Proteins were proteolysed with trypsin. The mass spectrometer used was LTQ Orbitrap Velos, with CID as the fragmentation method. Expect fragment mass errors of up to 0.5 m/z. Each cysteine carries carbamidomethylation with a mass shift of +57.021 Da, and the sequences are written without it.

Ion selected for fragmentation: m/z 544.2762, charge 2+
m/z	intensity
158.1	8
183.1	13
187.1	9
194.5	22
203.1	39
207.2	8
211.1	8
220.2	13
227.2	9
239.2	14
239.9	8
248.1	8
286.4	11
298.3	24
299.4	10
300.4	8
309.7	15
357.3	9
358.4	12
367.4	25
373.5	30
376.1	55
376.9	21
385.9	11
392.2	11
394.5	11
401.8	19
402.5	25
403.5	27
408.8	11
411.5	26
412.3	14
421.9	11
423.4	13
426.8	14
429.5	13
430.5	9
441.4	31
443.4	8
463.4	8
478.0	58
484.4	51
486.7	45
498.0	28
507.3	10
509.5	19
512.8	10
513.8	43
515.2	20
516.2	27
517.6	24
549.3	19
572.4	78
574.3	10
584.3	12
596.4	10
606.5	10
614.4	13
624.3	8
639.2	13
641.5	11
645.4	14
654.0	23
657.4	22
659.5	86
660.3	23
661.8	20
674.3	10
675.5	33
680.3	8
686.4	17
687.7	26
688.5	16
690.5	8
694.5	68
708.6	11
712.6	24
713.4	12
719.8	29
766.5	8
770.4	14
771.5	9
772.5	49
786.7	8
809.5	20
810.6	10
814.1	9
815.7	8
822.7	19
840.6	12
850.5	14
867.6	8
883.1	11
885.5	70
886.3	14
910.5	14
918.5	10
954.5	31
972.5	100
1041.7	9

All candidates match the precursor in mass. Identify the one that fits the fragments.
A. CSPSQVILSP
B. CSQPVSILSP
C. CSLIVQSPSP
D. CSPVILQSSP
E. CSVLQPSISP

B, which is CSQPVSILSP.

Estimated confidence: almost certain, 99%
Ions assigned: 203.1 (y_2), 220.2 (a_2), 248.1 (b_2), 376.1 (b_3), 516.2 (y_5), 572.4 (b_5), 659.5 (b_6), 660.3 (b_6 13C), 712.6 (y_7), 772.5 (b_7), 840.6 (y_8), 885.5 (b_8), 886.3 (b_8 13C), 954.5 (b_9-H2O), 972.5 (b_9)